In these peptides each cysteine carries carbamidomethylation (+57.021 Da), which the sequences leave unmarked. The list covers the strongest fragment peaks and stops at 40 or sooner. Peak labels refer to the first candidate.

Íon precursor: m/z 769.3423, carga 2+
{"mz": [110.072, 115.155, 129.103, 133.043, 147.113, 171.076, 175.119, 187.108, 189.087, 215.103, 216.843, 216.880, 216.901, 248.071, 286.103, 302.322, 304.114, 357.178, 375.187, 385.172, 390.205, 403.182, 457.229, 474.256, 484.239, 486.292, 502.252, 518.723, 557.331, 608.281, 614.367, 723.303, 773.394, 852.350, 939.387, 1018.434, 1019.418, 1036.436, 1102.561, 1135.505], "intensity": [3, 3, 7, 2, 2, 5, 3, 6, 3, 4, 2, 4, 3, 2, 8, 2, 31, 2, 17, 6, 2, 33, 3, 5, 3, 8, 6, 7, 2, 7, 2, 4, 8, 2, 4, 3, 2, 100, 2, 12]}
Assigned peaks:
175.119 y1
390.205 y3
608.281 y5
723.303 y6
852.350 y7
939.387 y8
1036.436 y9
518.723 y9^2
1135.505 y10
189.087 b2
304.114 b3
403.182 b4
502.252 b5
1018.434 y9-18
1019.418 y9-17
171.076 b2-18
286.103 b3-18
385.172 b4-18
484.239 b5-18
375.187 a4
474.256 a5
187.108 int DV-28
215.103 int DV
Candidate peptides:
* STDVVPSEDSMQSR, very high
Mods: none
Elemental formula: C60H100N18O27S
Calculated mass: 1536.6726 Da
Cleavages seen: 10 of 13
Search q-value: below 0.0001

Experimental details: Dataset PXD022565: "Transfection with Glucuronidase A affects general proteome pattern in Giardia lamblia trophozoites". Species: Giardia duodenalis assemblage B. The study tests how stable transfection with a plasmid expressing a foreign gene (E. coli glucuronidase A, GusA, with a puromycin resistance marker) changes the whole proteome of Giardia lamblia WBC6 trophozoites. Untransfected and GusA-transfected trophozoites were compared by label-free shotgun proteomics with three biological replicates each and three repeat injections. Conditions of this sample: strain: WBC6; material: trophozoites; genotype: wild type (untransfected); medium: modified TYI-S-33. Digest: trypsin. Acquisition details: instrument Q Exactive HF, fragmentation HCD.